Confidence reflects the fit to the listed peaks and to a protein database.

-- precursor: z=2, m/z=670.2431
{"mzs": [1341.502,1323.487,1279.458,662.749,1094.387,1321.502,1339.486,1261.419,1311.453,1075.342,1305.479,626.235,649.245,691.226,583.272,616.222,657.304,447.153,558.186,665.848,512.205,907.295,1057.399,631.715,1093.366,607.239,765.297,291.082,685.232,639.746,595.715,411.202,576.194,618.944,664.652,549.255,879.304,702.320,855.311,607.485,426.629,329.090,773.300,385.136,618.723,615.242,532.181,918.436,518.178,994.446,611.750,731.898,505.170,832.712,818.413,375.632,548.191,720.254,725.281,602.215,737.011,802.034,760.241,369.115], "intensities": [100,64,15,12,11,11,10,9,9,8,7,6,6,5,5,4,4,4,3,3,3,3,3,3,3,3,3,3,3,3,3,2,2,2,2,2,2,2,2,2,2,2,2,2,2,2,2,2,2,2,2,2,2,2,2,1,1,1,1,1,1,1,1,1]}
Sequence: MEDEADSEEGLD [75%]
Annotation: 558.186 b5-H2O | 576.194 b5 | 691.226 b6 | 760.241 b7-H2O | 879.304 a8 | 907.295 b8 | 1075.342 b10-H2O | 1093.366 b10 | 1339.486 prec

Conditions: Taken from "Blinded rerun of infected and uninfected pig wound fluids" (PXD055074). The sample is from Sus scrofa domesticus. The sample: material: wound fluid from dressing; time: 24 hours post infection (day 1); extract: endogenous peptides (30 kDa filtrate). Proteolytic enzyme: trypsin. Spectra were acquired on timsTOF HT.